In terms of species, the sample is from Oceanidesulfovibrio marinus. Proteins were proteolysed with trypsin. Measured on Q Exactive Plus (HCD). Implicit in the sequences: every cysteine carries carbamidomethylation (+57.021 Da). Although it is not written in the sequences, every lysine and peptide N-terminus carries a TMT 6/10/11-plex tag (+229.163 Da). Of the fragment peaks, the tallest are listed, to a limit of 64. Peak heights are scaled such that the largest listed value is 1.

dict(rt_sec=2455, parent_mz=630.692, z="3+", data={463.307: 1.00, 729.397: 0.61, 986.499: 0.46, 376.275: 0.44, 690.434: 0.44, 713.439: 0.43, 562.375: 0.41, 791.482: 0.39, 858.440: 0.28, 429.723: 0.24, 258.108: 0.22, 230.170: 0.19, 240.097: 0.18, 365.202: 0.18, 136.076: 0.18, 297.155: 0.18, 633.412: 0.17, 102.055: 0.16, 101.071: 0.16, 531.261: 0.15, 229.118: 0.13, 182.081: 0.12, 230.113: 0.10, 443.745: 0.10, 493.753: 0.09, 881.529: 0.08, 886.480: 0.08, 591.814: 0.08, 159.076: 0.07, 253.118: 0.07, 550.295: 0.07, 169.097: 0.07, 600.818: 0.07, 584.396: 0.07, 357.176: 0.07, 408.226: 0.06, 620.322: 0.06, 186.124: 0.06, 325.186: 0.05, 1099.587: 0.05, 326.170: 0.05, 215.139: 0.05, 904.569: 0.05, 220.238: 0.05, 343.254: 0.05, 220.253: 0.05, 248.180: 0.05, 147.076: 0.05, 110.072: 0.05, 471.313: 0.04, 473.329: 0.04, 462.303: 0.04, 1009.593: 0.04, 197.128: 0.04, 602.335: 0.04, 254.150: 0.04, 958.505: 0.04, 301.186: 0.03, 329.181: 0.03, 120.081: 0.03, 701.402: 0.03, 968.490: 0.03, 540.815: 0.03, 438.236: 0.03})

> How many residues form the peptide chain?
The peptide is 14 residues long.

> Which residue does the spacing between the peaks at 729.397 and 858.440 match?
For a gap of 129.043, the match is glutamate (E), with residue mass 129.043.

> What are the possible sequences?
DGEVVEQITGAVSK
Match confidence: high

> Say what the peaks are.
ion	m/z
immonium Q	101.07
immonium E	102.06
int TG	159.08
int IT-H2O	197.13
int IT	215.14
int EV	229.12
int TGA	230.11
whole tag	230.17
int EQ-H2O	240.10
int EQ	258.11
int TGAV	329.18
int VEQ	357.18
y1	376.28
y2	463.31
b3	531.26
y3	562.38
y4	633.41
y5	690.43
a5	701.40
b5	729.40
y6	791.48
b6	858.44
y7	904.57
a7	958.51
b7-H2O	968.49
b7	986.50
b8	1099.59